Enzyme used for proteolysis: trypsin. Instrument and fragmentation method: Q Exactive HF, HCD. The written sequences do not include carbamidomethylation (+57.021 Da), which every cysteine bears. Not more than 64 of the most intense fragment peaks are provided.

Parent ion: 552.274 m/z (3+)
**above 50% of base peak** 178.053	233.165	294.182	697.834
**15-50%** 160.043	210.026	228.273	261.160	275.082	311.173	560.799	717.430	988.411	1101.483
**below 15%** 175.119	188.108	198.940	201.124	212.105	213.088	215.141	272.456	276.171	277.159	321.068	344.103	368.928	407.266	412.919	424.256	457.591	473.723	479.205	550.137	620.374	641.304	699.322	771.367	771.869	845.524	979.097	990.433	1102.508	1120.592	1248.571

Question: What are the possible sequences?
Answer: LFGGCCDKPNVLFK
Confidence: 99%

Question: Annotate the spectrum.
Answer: 233.165 a2, 294.182 y2, 697.834 y12²⁺, 717.430 y6, 311.173 internal PNV, 560.799 y9²⁺, 275.082 internal GGC, 261.160 b2, 771.869 y13²⁺+i, 1120.592 y9, 845.524 y7, 771.367 y13²⁺, 212.105 internal PN, 407.266 y3, 276.171 y2-H2O, 620.374 y5, 424.256 internal PNVL, 321.068 internal CC, 277.159 y2-NH3